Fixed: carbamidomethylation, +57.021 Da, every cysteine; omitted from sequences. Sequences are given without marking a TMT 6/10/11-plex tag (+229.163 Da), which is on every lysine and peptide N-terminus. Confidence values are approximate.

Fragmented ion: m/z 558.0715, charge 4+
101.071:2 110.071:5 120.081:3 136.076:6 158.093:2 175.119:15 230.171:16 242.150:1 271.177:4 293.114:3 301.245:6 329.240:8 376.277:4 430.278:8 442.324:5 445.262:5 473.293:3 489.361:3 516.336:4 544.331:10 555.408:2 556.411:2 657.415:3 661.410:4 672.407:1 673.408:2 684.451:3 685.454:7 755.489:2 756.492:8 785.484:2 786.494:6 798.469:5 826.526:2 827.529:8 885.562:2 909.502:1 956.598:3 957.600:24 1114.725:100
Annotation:
376.277	y1 +K
489.361	y2 +L
661.410	y4 +GD
798.469	y5 +H
445.262	b3 +GTG
544.331	b4 +V
657.415	b5 +I
909.502	y6-NH3
516.336	a4
101.071	imm. Q
110.071	imm. H
136.076	imm. Y
230.171	whole tag
Proposed sequence: GTGVIQLYEIQHGDLK
Chance of being right: 99%
Mods: only the fixed ones
Monoisotopic mass: 2228.2571 Da
Measured neutral mass: 2228.257 Da

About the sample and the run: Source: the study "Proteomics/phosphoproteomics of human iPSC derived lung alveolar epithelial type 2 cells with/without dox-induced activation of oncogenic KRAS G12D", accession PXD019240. Derived from Homo sapiens. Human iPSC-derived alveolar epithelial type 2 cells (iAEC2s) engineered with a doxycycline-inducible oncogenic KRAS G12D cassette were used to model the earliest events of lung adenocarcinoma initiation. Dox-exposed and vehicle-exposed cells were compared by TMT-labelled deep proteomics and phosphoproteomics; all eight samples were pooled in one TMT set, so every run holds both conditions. Sample details: strain: iPSC line with NKX2-1 GFP and SFTPC tdTomato reporters; material: iPSC-derived alveolar epithelial type 2 cells; genotype: doxycycline-inducible KRAS G12D in AAVS1; extract: whole proteome; tmt mix: doxycycline vs vehicle. Cleavage enzyme: trypsin. Recorded on Q Exactive HF-X. Processing: isotope clusters collapsed and converted to charge 1; other peaks left as measured.